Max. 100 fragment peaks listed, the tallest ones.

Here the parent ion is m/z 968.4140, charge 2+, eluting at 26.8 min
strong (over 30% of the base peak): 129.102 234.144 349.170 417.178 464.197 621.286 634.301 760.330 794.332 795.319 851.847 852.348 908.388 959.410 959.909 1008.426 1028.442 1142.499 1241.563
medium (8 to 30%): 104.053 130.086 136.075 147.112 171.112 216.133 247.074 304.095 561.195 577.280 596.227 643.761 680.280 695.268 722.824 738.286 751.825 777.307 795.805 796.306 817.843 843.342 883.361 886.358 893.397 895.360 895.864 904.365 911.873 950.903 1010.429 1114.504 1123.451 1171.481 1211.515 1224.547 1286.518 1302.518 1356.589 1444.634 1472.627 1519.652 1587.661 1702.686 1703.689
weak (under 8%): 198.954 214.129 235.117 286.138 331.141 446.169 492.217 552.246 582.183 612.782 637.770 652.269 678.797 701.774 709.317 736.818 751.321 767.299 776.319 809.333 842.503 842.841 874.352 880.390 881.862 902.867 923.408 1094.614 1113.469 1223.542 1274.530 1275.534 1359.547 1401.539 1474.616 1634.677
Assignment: LGMDYDGRPHC[+57.0215]GLDDSK, probability 99%
Mods: carbamidomethylation on C11
Calculated mass: 1934.8251 Da
Precursor mass error: -6.0 ppm
Protein: 3'-5' exoribonuclease 1 (ERI1, Q8IV48)
Location: 284-300
Species: Homo sapiens
Observed mass: 1934.813 Da
Explained peaks:
104.053,immonium M
129.102,y1-H2O+
130.086,y1-NH3+
136.075,immonium Y
147.112,y1+
171.112,b2+
214.129,internal-GR
216.133,y2-H2O+
234.144,y2+
235.117,internal-PH
247.074,internal-MD
286.138,internal-GLD
304.095,internal-GMD
331.141,internal-C[+57.0215]GL
349.170,y3+
417.178,b4+
446.169,internal-C[+57.0215]GLD
464.197,y4+
492.217,internal-YDGR
577.280,y5+
621.286,y11++
634.301,y6+
678.797,y12++
680.280,b12++
695.268,b6+
736.818,b13++
751.321,y13-H2O++
751.825,y13-H2O++ isotope
760.330,y13++
776.319,y7-H2O+
777.307,y7-NH3+
794.332,y7+
809.333,y14-NH3++
817.843,y14++
842.841,b15-H2O++
843.342,b15-NH3++
851.847,b15++
852.348,b15++ isotope
874.352,y15-H2O++
880.390,a8+
883.361,y15++
886.358,b16-H2O++
895.360,b16++
895.864,b16++ isotope
902.867,y16-H2O++
908.388,b8+
911.873,y16++
959.410,parent-H2O++
959.909,parent-NH3++
1010.429,y9-H2O+
1028.442,y9+
1114.504,a10+
1142.499,b10+
1223.542,y11-H2O+
1224.547,y11-NH3+
1241.563,y11+
1274.530,a11+
1275.534,a11+ isotope
1302.518,b11+
1356.589,y12+
1359.547,b12+
1444.634,a13+
1472.627,b13+
1519.652,y13+
1587.661,b14+
1634.677,y14+
1702.686,b15+
1703.689,b15+ isotope

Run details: The biological source of the sample is Homo sapiens. Experimental condition: strain: HEK293; material: cells; extract: total proteome; method: SILAC labelling; fraction: 13. For digestion, trypsin was used. For these spectra the fragmentation method was HCD.